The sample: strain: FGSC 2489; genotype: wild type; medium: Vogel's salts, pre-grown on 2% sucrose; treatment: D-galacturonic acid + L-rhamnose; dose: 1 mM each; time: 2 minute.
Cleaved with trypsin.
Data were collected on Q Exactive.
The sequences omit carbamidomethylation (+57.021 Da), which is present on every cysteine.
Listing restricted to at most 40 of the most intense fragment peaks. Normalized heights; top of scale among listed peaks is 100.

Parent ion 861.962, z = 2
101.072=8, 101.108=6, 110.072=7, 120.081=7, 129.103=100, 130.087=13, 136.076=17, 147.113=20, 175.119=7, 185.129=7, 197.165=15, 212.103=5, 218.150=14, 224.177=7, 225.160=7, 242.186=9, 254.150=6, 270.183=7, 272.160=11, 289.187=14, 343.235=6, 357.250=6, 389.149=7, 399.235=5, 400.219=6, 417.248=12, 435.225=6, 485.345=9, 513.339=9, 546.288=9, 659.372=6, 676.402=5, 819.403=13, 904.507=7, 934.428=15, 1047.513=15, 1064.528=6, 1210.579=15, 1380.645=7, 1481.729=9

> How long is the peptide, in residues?
15 residues long.

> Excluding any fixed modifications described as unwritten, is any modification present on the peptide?
Negative.

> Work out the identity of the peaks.
147.113 -> y(1) +K, 218.150 -> y(2) +A, 289.187 -> y(3) +A, 417.248 -> y(4) +Q, 546.288 -> y(5) +E, 659.372 -> y(6) +L, 819.403 -> y(7) +C, 934.428 -> y(8) +D, 1047.513 -> y(9) +L, 1210.579 -> y(10) +Y, 1481.729 -> y(13) +TGL, 242.186 -> b(2) +KL, 343.235 -> b(3) +T, 513.339 -> b(5) +GL, 676.402 -> b(6) +Y, 904.507 -> b(8) +LD, 129.103 -> y(1)-H2O, 130.087 -> y(1)-NH3, 272.160 -> y(3)-NH3, 399.235 -> y(4)-H2O, 400.219 -> y(4)-NH3, 224.177 -> b(2)-H2O, 225.160 -> b(2)-NH3, 101.108 -> a(1), 485.345 -> a(5), 389.149 -> internal LDC, 435.225 -> internal TGLY, 101.072 -> imm. Q, 136.076 -> imm. Y

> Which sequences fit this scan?
KLTGLYLDCLEQAAK
P(correct): 0.99
Other contenders: nothing close

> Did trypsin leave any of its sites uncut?
1 in total, after K1.

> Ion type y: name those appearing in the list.
y1, y2, y3, y4, y5, y6, y7, y8, y9, y10 and y13.